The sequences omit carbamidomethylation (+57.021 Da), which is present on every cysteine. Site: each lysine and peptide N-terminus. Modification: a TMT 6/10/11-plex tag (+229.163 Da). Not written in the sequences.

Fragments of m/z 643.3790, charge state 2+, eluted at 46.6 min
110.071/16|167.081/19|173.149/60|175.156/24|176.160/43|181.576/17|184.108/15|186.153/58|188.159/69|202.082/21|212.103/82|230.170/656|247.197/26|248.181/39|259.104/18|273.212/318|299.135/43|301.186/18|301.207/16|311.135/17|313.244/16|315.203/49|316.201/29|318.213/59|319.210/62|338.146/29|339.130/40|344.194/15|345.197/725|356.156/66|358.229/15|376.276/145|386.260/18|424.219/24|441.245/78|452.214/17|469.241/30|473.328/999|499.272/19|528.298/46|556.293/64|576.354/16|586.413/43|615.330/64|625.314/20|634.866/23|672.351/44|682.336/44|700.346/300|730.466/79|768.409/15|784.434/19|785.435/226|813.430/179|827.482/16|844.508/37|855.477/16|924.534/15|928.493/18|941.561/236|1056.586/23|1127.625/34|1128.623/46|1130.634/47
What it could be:
#1 DPNSGLPK (99%)
Mods: only the fixed ones
Elemental formula: C51[13C]8H98N12[15N]2O17
Calculated monoisotopic mass: 1284.7443 Da
Mass error: -0.7 ppm
Source protein: Drebrin-like protein (Dbnl, Q62418)
Protein positions: 71-78
Taxon: Mus musculus
Order not fixed by the main ion series: S4-G5
Peak identities: 184.108 is internal PN-CO | 202.082 is internal NS | 212.103 is internal PN | 230.170 is whole tag | 259.104 is internal NSG | 299.135 is internal PNS | 345.197 is b1 | 356.156 is internal PNSG | 376.276 is y1 | 469.241 is internal PNSGL | 473.328 is y2 | 528.298 is a3 | 556.293 is b3 | 586.413 is y3 | 625.314 is b4-H2O | 634.866 is prec-NH3^2+ | 672.351 is a5 | 682.336 is b5-H2O | 700.346 is b5 | 730.466 is y5 | 785.435 is a6 | 813.430 is b6 | 827.482 is y6-NH3 | 844.508 is y6 | 924.534 is y7-NH3 | 941.561 is y7

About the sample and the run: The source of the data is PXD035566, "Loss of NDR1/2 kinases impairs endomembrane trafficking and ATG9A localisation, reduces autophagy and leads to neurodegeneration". Organism: Mus musculus. The study asks how loss of the kinases NDR1 and NDR2 in neurons affects brain proteostasis, endocytosis and autophagy. Hippocampi from five neuron-specific Ndr1/2 double knockout mice and five control littermates at postnatal day 20 were TMT 10-plex labelled and analysed for total proteome and phosphoproteome. Only two runs are deposited: one high-pH fraction of the total proteome acquired with two fragmentation methods. Experimental condition: strain: C57BL/6J background; material: hippocampus; time: postnatal day 20; extract: total proteome (phospho-enrichment flow-through), high-pH reversed-phase fraction; tmt mix: 5 control and 5 Ndr1/2 double knockout hippocampi; fraction: high-pH fraction 4. Enzymatic digestion was performed using trypsin. MS/MS on Orbitrap Eclipse, fragmentation by HCD.